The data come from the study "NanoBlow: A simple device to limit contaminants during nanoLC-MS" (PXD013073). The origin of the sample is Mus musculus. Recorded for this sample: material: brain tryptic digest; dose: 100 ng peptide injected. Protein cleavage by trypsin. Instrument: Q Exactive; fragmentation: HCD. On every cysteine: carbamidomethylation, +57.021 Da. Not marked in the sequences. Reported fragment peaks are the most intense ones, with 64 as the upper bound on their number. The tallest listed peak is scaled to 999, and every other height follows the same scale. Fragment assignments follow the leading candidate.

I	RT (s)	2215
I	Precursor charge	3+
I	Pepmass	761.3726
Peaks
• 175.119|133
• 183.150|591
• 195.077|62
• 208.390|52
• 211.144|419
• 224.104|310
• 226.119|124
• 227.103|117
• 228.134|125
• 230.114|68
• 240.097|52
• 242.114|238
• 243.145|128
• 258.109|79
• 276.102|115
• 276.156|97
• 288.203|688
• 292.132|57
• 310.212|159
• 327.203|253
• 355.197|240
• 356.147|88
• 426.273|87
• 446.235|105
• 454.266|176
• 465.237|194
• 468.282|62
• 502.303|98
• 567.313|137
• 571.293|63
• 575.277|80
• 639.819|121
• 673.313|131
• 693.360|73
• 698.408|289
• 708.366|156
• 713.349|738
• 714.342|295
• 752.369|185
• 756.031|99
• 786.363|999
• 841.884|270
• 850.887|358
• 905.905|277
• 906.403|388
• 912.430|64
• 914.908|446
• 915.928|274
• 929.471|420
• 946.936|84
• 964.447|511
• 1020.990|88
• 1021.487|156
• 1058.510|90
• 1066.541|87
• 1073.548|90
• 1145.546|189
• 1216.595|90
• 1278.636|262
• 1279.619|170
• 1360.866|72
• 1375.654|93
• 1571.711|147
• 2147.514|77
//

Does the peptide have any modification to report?
No, none to report.

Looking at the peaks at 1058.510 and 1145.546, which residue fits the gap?
The observed gap, 87.036, agrees with the residue mass of serine (S), 87.032.

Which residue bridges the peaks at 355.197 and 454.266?
The match is valine (V): gap 99.069, residue mass 99.068.

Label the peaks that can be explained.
[(175.12, "y1"), (183.15, "internal-PI-CO"), (211.14, "internal-PI"), (224.10, "b3-H2O"), (227.10, "internal-EP"), (228.13, "internal-VQ"), (230.11, "internal-QE-CO"), (240.10, "internal-QE-H2O"), (242.11, "b3"), (258.11, "internal-QE"), (310.21, "internal-PIV"), (327.20, "a4"), (355.20, "b4"), (356.15, "internal-EPE"), (426.27, "a5"), (446.24, "y4"), (454.27, "b5"), (465.24, "y8^2"), (567.31, "internal-PIVQE"), (575.28, "y5"), (673.31, "y12^2"), (693.36, "b7-H2O"), (713.35, "y19^3"), (786.36, "y14^2"), (841.88, "y15-H2O^2"), (850.89, "y15^2"), (905.91, "y16-H2O^2"), (906.40, "y16-NH3^2"), (912.43, "y8-NH3"), (914.91, "y16^2"), (929.47, "y8"), (964.45, "y17^2"), (1020.99, "y18^2"), (1021.49, "y18^2 M+1"), (1058.51, "y9"), (1145.55, "y10"), (1216.60, "y11"), (1571.71, "y14")]

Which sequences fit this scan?
GSPIVQEPEEASEPKEESSPR
How sure: confident, 99%
Alternatives: nothing close